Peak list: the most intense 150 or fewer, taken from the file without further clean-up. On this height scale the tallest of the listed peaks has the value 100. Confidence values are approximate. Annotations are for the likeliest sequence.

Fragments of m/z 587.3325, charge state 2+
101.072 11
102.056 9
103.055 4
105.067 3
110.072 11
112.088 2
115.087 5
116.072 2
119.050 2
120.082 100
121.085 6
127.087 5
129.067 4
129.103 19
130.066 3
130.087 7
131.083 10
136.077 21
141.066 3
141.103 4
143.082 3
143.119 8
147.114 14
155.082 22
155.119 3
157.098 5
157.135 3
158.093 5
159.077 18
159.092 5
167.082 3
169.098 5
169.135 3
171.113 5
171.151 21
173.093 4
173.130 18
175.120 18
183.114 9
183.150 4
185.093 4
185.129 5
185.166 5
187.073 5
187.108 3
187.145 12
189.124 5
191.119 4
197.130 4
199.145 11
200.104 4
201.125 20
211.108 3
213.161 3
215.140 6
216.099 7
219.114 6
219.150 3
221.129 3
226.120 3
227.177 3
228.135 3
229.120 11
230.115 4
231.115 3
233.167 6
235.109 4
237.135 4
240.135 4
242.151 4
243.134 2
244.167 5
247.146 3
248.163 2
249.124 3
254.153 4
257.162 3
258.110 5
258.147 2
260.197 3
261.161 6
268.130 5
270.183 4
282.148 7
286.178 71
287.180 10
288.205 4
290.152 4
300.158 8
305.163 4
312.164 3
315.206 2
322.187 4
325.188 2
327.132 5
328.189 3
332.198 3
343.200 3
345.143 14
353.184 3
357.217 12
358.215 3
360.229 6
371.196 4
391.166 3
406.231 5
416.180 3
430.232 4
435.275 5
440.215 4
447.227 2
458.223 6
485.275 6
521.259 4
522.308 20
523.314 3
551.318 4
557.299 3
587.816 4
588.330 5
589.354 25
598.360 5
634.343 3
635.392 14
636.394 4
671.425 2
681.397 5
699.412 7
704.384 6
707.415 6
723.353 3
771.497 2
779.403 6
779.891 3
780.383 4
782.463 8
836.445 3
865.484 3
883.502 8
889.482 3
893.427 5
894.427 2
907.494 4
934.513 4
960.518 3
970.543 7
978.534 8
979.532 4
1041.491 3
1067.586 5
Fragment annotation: 189.124 y2+ +GL, 286.178 y3+ +P, 357.217 y4+ +A, 159.077 b2+ +SA, 230.115 b3+ +A, 345.143 b4+ +D, 458.223 b5+ +I, 557.299 b6+ +V, 171.113 y2-H2O+, 141.066 b2-H2O+, 327.132 b4-H2O+, 440.215 b5-H2O+, 131.083 a2+, 430.232 a5+, 226.120 int. APG, 258.110 int. AAD, 300.158 int. ADI, 328.189 int. DIV, 332.198 int. FLA, 360.229 int. IVF, 371.196 int. AADI, 120.082 imm. F, 121.085 imm. F isotope, 287.180 y3+ isotope
Best candidate: SAADIVFLAPGL (confidence 0.99)
Modified residues: none; Chemical formula: C55H88N12O16; Monoisotopic mass: 1172.6441 Da; Mass error: +5.4 ppm

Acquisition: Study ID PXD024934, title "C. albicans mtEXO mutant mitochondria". Sample source (organism): Candida albicans. Sample conditions: material: isolated mitochondria; extract: FASP trypsin digest. Protease used: trypsin. The instrument was LTQ Orbitrap Elite, and the fragmentation method was HCD.